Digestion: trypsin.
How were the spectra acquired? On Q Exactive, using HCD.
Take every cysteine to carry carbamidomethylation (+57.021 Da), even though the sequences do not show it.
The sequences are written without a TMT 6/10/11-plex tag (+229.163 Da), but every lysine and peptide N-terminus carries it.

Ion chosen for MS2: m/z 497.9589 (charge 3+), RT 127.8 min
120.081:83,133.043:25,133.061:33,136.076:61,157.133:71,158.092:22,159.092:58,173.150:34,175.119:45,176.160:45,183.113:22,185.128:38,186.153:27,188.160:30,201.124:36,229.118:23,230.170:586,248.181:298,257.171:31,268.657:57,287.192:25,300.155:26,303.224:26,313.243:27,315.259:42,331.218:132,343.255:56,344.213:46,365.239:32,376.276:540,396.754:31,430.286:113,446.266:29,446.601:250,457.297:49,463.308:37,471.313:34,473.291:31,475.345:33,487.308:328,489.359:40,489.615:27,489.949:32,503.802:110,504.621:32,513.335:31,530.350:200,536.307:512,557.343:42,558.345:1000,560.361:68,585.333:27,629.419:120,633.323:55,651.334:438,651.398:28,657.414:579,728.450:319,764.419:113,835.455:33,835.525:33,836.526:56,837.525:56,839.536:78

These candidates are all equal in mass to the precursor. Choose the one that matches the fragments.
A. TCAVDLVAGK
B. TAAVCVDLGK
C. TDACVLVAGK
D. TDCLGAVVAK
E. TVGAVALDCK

TVGAVALDCK, candidate E. The number of matched b and y ions is 2 for A, 3 for B, 2 for C, 2 for D and 12 for E.

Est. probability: 0.99
Marked peaks: y1 +K 376.276 | y2 +C 536.307 | y2^2 268.657 | y3 +D 651.334 | y4 +L 764.419 | y5 +A 835.455 | b1 +T 331.218 | b2 +V 430.286 | b3 +G 487.308 | b4 +A 558.345 | b5 +V 657.414 | b6 +A 728.450 | y3-H2O 633.323 | a1 303.224 | a4 530.350 | a5 629.419 | AL-CO internal 157.133 | AL internal 185.128 | LD-CO internal 201.124 | LD internal 229.118 | ALD internal 300.155 | immonium C(cam) 133.043 | whole tag 230.170